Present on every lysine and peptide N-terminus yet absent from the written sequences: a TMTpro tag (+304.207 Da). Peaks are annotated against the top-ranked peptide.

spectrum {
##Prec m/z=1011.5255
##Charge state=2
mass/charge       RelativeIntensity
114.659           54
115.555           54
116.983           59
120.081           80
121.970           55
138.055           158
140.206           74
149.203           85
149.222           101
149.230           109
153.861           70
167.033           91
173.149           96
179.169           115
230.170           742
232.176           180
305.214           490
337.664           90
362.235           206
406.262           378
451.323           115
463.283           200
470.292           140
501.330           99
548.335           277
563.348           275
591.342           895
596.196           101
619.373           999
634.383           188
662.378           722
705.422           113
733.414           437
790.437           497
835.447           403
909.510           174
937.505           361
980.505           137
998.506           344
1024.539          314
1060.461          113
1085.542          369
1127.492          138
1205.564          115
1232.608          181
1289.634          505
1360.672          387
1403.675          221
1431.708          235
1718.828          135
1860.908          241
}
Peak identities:
y1+ +K 451.323
y2+ +N[-17.0265] 548.335
y3+ +A 619.373
y5+ +TD 835.447
y6+ +Y 998.506
y7+ +S 1085.542
y8+ +F 1232.608
y9+ +G 1289.634
y10+ +A 1360.672
y11+ +A 1431.708
b1+ +T 406.262
b2+ +G 463.283
b3+ +Q 591.342
b4+ +A 662.378
b5+ +A 733.414
b6+ +G 790.437
b7+ +F 937.505
b8+ +S 1024.539
b11+ +YTD 1403.675
y6-H2O+ 980.505
a3+ 563.348
a4+ 634.383
a5+ 705.422
a7+ 909.510
imm(F) 120.081
tag ion 305.214
Ranked matches:
1) TGQAAGFSYTDAN[-17.0265]K - leaning, 75%

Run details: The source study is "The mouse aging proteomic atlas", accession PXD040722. Organism of origin: Mus musculus. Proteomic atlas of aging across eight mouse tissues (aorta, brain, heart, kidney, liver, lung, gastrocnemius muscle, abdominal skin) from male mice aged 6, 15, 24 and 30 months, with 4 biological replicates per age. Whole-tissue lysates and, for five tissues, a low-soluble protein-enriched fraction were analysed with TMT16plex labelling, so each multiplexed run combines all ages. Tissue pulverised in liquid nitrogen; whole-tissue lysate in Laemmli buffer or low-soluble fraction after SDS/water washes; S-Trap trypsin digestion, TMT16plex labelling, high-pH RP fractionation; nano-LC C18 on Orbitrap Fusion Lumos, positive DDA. Protease: trypsin. The peptides were measured on Orbitrap Fusion Lumos.